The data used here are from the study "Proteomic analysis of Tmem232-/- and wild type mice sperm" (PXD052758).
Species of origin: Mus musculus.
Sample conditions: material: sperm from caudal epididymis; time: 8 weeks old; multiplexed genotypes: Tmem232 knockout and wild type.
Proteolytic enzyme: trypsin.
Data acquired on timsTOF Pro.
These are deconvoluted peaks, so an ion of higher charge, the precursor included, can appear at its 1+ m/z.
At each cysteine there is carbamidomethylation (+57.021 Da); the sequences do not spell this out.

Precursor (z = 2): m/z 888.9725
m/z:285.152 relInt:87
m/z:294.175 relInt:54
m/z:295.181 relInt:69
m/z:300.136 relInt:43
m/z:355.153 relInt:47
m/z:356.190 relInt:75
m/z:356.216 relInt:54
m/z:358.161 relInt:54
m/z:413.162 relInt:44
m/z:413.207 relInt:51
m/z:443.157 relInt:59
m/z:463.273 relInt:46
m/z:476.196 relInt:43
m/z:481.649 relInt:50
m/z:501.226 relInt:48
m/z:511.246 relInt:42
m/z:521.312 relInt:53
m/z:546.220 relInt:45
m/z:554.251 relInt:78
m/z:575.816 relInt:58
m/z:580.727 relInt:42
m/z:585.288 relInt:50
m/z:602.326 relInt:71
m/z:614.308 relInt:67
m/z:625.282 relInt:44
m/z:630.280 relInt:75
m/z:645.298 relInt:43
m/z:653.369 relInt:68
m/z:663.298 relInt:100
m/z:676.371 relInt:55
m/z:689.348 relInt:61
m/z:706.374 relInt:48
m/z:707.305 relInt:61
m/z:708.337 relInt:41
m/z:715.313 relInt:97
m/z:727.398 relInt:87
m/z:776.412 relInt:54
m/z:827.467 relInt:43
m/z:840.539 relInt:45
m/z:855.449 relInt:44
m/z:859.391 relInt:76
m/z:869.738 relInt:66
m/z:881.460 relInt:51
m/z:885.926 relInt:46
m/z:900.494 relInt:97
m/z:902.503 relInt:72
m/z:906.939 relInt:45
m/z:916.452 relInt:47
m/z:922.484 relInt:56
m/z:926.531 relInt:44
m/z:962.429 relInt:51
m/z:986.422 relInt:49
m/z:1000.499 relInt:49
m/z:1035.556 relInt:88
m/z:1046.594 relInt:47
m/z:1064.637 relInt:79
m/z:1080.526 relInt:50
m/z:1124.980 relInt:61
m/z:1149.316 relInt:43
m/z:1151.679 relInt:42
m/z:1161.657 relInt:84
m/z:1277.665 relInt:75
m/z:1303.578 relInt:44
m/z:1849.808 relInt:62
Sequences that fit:
1. GINAGTDLLVFEGTELK, probable, 90%
Theoretical neutral mass: 1775.9305 Da; Mass error: -0.0 ppm; Share of listed intensity explained: 11%; Backbone bonds with an ion: 5 of 16; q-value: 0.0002; Neutral mass: 1775.930 Da; Stretches of unproven order: G1-N3, T6-L8, V10-K17
Peak assignments: 922.484 = y8+ | 1035.556 = y9+ | 285.152 = b3+ | 356.190 = b4+ | 413.207 = b5+ | 855.449 = b9+